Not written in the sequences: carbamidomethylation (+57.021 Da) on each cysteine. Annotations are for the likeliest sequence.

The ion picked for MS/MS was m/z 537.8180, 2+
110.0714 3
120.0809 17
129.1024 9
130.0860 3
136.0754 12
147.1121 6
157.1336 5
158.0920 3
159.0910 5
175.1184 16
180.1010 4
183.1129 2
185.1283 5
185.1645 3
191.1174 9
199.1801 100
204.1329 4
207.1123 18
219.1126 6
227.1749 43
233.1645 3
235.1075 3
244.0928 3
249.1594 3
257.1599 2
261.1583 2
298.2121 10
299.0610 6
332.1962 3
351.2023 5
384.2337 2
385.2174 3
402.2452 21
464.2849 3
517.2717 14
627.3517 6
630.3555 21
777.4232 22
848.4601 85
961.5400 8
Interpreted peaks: y1 +R 175.1184, y3 +QV 402.2452, y4 +D 517.2717, y5 +I 630.3555, y6 +F 777.4232, y7 +A 848.4601, y8 +I 961.5400, b2 +II 227.1749, b3 +A 298.2121, y1-17 158.0920, y2-17 257.1599, y3-18 384.2337, y3-17 385.2174, a2 199.1801, int IA-28 157.1336, int IA 185.1283, int AF-28 191.1174, int AF 219.1126, int FI-28 233.1645, int DQ 244.0928, int FI 261.1583, int IAF 332.1962, immonium F 120.0809
First choice: IIAFIDQVR
Confidence in the match: very strong
Modifications: none
Formula: C50H83N13O13
Precursor mass error: -1.8 ppm
Explained intensity: 81%
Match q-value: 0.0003
Species: Salmo salar

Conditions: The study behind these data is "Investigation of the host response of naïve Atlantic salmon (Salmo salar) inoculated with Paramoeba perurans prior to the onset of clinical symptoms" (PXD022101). The sample comes from Salmo salar. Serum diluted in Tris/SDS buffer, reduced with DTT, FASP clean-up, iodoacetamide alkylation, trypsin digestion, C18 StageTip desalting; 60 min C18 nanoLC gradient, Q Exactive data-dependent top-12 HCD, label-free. Experimental condition: material: blood serum. Proteins were subjected to digestion with trypsin. Tandem mass spectra were obtained on Q Exactive by means of HCD fragmentation.